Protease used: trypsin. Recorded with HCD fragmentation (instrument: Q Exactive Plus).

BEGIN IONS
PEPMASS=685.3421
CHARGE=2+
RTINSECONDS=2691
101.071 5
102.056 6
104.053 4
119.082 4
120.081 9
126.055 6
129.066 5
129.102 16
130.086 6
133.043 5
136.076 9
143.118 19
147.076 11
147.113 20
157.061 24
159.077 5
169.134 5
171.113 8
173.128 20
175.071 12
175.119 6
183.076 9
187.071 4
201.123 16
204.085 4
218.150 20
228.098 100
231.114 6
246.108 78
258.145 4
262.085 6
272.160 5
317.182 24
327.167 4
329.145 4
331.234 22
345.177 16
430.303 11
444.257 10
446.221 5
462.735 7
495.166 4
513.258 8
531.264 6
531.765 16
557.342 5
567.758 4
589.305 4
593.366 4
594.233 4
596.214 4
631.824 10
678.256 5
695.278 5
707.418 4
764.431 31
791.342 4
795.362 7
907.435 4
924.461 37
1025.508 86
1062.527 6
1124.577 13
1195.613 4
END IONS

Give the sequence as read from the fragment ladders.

Precursor m/z 685.3421, charge 2+, neutral mass 1368.670 Da.

y series (read from the C-terminus; start 19.018, water plus a proton):
y1 147.113: +128.095 = K
y2 218.150: +71.037 = A
y3 331.234: +113.084 = L/I
y4 430.303: +99.069 = V
y5 593.366: +163.063 = Y
y7 764.431: +171.065 = possibly G + N
y8 924.461: +160.030 = C(+57.02)
y9 1025.508: +101.047 = T
y10 1124.577: +99.069 = V
y11 1195.613: +71.036 = A
From the last y ion up to MH+: 174.06 = possibly S + S

The b series goes from the N-terminus, and its starting value is a proton (1.007):
b2 175.071: +174.064 = possibly S + S
b3 246.108: +71.037 = A
b4 345.177: +99.069 = V
b5 446.221: +101.044 = T

These singly charged ions give only part of the sequence: {174.064}AVTC[+57.0215]{171.065}YVLAK. I and L are not distinguished.

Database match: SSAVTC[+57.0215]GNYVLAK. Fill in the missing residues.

174.064 = SS (calculated 174.064)
171.065 = GN (calculated 171.064)
Peptide mass: 1368.671 Da (calculated).

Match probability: 99%
Peak annotations:
y1	147.113
y2	218.150
y3	331.234
y4	430.303
y5	593.366
y7	764.431
y8	924.461
y8^2	462.735
y9	1025.508
y9^2	513.258
y10	1124.577
y11	1195.613
b2	175.071
b3	246.108
b4	345.177
b5	446.221
y1-H2O	129.102
y1-NH3	130.086
y2-NH3	201.123
y8-NH3	907.435
y11-H2O^2	589.305
b2-H2O	157.061
b3-H2O	228.098
b4-H2O	327.167
a2	147.076
a4	317.182
int AV-CO	143.118
int SA	159.077
int AV	171.113
int SAV	258.145
int TC[+57.0215]	262.085
int AVT	272.160
int C[+57.0215]GNY	495.166
imm C(cam)	133.043
imm Y	136.076